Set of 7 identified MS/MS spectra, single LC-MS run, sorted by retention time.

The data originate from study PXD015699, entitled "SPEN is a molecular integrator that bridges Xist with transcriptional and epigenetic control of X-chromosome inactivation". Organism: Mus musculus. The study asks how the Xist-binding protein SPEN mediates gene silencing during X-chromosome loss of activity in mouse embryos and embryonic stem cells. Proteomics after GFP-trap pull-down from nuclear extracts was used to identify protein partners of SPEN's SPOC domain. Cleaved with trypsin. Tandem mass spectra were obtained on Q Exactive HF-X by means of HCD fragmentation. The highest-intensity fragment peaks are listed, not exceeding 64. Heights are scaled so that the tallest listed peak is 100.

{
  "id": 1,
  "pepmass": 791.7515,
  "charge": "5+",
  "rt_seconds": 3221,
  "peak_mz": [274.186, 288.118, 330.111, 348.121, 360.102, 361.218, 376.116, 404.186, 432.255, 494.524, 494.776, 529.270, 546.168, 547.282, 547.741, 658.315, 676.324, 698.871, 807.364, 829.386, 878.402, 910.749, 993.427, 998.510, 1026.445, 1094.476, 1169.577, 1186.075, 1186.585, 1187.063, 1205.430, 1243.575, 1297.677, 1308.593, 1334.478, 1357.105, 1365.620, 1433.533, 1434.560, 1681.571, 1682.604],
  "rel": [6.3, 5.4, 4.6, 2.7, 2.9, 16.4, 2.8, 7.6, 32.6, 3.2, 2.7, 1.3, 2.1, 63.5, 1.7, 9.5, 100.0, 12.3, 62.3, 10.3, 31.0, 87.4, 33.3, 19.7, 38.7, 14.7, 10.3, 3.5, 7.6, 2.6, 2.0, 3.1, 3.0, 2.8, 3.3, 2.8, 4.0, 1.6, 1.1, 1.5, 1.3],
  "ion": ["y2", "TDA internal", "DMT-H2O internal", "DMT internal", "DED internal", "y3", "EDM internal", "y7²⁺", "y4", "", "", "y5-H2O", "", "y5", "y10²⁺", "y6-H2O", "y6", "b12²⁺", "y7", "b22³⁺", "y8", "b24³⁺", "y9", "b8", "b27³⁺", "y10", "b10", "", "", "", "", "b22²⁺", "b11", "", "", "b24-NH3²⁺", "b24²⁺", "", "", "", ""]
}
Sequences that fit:
1. LIIREEEDGNKVEEEDGTKGEDEDMTDAMEDASVR	fairly confident
Elemental formula: C158H256N44O70S2 | Protein's organism: Mus musculus

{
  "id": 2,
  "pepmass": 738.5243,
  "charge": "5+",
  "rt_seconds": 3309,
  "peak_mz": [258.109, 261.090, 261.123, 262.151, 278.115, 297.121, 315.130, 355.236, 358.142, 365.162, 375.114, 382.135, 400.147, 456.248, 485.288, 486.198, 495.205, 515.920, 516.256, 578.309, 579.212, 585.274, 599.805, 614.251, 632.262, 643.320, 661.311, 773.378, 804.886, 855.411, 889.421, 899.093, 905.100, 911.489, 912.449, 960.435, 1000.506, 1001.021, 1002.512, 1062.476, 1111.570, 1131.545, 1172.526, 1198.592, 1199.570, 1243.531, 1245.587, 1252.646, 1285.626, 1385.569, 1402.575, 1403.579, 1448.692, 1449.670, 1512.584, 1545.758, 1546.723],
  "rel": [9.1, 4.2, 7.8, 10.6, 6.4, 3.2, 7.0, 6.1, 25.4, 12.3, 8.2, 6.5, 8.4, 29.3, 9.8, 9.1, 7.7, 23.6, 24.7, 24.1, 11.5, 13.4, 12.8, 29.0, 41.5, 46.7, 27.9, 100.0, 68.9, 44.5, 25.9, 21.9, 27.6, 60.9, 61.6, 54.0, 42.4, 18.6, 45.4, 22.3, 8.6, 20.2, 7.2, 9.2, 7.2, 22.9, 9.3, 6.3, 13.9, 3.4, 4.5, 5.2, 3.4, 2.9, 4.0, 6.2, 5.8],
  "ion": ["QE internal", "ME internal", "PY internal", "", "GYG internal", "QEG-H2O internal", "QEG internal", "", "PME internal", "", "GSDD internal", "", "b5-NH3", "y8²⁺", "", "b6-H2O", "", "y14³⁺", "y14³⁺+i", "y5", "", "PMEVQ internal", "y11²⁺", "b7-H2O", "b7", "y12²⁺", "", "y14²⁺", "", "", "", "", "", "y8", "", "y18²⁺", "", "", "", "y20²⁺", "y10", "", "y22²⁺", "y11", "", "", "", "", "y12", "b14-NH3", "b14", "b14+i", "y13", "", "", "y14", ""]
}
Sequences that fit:
1. QGSGSSQPMEVQEGYGFGSDDPYSSAEPHVSGMKR	fairly confident
Elemental formula: C154H230N44O58S2 | Protein's organism: Mus musculus

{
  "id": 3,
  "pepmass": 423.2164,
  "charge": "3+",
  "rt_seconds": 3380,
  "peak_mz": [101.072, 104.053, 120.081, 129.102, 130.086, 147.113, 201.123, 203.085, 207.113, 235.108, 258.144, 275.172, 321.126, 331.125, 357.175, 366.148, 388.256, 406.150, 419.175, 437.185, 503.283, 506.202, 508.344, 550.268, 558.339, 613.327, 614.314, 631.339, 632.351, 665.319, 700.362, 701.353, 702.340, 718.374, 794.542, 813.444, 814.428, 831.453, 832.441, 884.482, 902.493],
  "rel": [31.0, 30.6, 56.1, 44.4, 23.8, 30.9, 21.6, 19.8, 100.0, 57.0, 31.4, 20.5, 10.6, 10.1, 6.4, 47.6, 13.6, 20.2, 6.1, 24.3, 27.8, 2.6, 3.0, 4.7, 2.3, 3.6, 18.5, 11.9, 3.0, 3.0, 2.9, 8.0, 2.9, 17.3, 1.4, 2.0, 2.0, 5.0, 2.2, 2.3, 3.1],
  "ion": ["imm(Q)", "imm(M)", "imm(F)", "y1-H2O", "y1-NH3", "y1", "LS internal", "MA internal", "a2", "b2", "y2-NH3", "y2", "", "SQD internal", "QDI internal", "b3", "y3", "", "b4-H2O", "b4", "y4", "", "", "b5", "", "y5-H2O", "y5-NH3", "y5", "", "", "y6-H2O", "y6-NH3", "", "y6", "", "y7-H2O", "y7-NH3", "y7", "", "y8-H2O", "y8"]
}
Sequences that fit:
1. SFMALSQDIQK	confident
Elemental formula: C55H90N14O18S | Protein's organism: Mus musculus

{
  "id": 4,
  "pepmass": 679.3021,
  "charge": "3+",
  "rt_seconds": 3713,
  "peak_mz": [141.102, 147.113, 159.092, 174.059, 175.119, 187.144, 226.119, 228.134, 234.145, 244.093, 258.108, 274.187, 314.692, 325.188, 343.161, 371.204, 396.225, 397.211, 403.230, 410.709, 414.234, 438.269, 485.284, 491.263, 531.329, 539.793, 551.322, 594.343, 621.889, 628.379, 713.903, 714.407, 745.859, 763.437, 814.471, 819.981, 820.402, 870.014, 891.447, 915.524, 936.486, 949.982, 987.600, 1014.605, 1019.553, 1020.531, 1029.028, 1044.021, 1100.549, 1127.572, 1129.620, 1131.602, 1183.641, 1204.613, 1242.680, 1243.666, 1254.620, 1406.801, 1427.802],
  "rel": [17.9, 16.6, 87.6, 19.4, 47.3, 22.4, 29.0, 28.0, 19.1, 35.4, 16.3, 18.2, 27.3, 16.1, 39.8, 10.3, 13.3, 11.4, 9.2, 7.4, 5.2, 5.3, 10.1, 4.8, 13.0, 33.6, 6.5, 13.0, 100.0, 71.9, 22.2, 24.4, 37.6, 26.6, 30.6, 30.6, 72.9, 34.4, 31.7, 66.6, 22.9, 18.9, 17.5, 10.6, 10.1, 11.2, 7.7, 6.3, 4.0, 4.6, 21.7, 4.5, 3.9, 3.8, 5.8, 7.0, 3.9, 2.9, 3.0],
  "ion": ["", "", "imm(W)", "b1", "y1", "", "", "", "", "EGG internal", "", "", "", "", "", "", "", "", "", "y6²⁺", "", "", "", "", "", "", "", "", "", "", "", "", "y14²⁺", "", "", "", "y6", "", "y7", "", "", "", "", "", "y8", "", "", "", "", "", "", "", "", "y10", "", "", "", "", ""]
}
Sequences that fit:
1. [+42.0106]-MDQEGGGDGQKAPSFQWR	fairly confident
Elemental formula: C86H126N26O30S | Protein's organism: Mus musculus

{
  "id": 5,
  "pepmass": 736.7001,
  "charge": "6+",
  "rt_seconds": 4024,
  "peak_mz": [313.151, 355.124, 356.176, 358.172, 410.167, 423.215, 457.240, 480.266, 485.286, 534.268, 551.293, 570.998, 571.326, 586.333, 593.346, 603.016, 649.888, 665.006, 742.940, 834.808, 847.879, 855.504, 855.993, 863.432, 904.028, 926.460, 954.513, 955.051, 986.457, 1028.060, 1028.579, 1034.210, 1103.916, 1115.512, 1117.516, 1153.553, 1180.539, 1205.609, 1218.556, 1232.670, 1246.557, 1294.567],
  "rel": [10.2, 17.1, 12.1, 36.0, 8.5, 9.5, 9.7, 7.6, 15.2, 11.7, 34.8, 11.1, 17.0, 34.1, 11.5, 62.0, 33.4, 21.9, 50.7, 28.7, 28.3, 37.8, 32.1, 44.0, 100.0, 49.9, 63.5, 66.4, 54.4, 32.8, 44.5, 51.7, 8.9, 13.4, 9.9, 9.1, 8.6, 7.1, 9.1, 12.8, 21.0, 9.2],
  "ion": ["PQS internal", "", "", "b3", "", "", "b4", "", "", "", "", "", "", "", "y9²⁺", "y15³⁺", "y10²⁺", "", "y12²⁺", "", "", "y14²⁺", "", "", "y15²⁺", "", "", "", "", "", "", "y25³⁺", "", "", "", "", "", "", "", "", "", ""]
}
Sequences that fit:
1. TQQVEQDMFAHPYQYELDHFTPPQSVLQRPKPQLYR	fairly confident
Elemental formula: C200H296N54O58S | Protein's organism: Mus musculus

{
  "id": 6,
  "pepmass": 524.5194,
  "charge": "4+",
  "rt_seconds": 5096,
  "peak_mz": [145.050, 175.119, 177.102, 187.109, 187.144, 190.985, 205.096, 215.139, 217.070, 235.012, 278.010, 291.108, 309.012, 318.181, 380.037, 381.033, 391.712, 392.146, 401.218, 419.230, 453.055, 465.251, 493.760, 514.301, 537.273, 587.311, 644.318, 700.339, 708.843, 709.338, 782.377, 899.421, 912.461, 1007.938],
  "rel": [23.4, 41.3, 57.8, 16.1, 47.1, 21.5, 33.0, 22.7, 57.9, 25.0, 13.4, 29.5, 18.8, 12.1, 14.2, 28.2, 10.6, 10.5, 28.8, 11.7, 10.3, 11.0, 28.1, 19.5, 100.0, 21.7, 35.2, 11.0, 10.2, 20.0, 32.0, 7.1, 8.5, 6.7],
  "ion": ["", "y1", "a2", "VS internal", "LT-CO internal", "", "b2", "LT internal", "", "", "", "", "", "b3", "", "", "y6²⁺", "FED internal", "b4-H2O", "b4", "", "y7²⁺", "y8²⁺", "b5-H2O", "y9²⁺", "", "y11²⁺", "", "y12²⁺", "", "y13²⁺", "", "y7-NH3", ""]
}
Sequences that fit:
1. GFLTIFEDVSGFGAWHRR	confident
Elemental formula: C98H139N27O25 | Protein's organism: Mus musculus

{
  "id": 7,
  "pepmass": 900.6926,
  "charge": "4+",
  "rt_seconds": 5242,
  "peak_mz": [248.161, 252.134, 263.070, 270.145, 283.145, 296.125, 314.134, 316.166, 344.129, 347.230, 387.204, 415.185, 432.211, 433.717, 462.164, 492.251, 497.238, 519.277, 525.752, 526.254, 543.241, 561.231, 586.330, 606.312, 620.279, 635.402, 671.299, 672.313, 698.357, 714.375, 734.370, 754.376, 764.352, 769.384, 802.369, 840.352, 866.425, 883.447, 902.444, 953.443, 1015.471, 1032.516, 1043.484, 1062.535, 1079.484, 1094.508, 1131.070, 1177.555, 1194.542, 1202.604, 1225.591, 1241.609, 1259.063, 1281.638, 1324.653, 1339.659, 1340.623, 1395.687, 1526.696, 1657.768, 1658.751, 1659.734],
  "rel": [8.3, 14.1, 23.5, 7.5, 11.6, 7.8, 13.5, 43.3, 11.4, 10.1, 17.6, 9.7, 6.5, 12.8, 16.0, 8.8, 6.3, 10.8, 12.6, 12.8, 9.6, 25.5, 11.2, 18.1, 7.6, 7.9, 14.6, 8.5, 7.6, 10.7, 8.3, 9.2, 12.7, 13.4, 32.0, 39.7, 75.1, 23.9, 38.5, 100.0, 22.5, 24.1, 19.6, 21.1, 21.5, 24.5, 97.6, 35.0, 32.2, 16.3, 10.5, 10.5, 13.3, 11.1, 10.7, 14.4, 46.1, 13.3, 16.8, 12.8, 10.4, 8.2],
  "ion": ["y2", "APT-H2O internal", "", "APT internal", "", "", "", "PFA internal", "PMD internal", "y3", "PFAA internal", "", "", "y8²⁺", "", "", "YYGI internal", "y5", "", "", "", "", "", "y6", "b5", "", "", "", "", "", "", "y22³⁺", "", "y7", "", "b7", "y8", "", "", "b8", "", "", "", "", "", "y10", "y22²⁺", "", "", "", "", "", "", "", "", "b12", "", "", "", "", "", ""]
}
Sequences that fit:
1. LPMDYYGIPFAAPTALASRDGNLANNPYSGDVTK	fairly confident
Elemental formula: C161H243N41O51S | Protein's organism: Mus musculus